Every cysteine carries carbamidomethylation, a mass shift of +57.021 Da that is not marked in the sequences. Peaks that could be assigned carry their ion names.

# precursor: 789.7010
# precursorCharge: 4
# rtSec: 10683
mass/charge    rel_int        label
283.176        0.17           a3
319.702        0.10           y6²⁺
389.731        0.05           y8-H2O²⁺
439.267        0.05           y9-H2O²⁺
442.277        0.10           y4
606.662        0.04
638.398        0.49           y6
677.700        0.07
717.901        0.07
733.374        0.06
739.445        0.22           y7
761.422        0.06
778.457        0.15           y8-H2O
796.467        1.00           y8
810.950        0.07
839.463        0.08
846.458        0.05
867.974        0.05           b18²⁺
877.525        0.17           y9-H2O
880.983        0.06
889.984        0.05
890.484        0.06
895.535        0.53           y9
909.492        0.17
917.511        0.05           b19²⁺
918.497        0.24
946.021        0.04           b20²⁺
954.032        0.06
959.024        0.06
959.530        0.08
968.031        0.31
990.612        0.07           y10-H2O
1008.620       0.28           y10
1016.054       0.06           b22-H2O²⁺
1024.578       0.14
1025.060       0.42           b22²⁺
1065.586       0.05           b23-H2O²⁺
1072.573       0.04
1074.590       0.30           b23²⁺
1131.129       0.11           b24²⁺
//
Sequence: NVPGKPGLLLDKDGSGVSVGTGVIVGTPVGPLR (0.90)
Modified residues: none
Formula: C140H239N39O43
Monoisotopic mass: 3154.7714 Da
Explained intensity: 72%
Precursor neutral mass: 3154.775 Da
Order not fixed by the main ion series: N1-S18, T21-G22, P28-V29, G30-R33

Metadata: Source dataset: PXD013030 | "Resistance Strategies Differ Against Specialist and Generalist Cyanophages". Experimental condition: organism: Synechococcus; treatment: cyanophage infection. The enzyme used for digestion was trypsin. The instrument was Q Exactive, and the fragmentation method was HCD.